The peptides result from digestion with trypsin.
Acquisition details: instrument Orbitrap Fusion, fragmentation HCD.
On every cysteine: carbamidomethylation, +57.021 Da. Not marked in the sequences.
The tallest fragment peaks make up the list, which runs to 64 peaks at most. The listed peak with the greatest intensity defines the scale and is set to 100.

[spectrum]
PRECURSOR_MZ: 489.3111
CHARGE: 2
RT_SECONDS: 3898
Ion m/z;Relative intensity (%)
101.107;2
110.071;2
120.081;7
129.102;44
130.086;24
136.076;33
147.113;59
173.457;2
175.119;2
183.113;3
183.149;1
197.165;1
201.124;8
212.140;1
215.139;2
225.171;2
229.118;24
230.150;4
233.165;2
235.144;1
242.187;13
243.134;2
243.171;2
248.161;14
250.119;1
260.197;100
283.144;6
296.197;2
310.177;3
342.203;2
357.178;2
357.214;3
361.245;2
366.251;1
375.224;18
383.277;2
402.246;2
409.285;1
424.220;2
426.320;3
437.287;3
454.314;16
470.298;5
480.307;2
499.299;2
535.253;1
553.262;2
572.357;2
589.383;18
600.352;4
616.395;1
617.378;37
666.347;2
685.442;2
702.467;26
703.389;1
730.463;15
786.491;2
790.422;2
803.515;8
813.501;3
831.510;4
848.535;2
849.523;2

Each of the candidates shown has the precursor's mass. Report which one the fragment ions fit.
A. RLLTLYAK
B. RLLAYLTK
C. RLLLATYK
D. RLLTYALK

Option: B; peptide: RLLAYLTK. Matched b and y ions by option: 3 for A, 8 for B, 4 for C and 4 for D.

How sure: 0.99
Annotated peaks: imm. K 101.107, y1-18 129.102, y1-17 130.086, imm. Y 136.076, y1 147.113, LT internal 215.139, y2-18 230.150, y2 248.161, y3 361.245, b3-17 366.251, b3 383.277, a4 426.320, b4-17 437.287, b4 454.314, precursor-18(2+) 480.307, a5 589.383, b5-17 600.352, b5 617.378, a6 702.467, b6 730.463, a7 803.515, b7-18 813.501, b7 831.510
Probably mixed in: VYYNHSGFPGGIR, 3+, precursor 489.58. Ions: y1 175.119, y4 402.246, y5 499.299, y7 703.389, y8 790.422